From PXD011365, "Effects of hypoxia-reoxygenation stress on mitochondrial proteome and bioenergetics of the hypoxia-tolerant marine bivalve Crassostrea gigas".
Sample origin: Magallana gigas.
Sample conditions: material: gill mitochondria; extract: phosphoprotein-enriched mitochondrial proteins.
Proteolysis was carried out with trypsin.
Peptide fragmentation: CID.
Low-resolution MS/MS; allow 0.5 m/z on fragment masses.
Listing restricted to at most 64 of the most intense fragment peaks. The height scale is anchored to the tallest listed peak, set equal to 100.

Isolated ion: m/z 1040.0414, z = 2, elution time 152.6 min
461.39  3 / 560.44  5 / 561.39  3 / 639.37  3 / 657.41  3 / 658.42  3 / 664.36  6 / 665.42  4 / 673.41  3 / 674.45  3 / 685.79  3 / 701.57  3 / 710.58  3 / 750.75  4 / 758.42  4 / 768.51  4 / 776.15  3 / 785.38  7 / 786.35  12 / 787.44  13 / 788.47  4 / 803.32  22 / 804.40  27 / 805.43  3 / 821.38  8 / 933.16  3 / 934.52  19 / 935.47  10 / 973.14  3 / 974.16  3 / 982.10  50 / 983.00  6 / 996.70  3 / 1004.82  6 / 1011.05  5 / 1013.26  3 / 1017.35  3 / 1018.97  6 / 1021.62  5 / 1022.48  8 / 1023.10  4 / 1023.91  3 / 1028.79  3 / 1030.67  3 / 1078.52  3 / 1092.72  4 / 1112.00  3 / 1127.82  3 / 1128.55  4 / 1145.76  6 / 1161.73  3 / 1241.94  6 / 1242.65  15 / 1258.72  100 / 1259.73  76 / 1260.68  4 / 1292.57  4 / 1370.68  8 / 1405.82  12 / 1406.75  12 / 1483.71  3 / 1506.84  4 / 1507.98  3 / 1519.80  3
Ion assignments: y4 at 461.39 | y5 at 560.44 | b6-NH3 at 657.41 | y6 at 673.41 | y7 at 787.44 | y7 isotope at 788.47 | b7-H2O at 803.32 | b7-NH3 at 804.40 | b7-NH3 isotope at 805.43 | b7 at 821.38 | y8 at 934.52 | y8 isotope at 935.47 | b10-NH3 at 1128.55 | y10 at 1161.73 | y11 at 1258.72 | y11 isotope at 1259.73 | b11 at 1292.57 | y12 at 1405.82 | b12 at 1406.75 | y13 at 1506.84 | y13 isotope at 1507.98 | b13 at 1519.80
Rank 1: TLEDNTFPQVFNIVNTVK
How sure: 99%
Modified residues: none | Mass error: -0.1 ppm | Explained intensity: 59% | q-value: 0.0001 | Order taken from the database: T1-N5, Q9-V10, N15-K18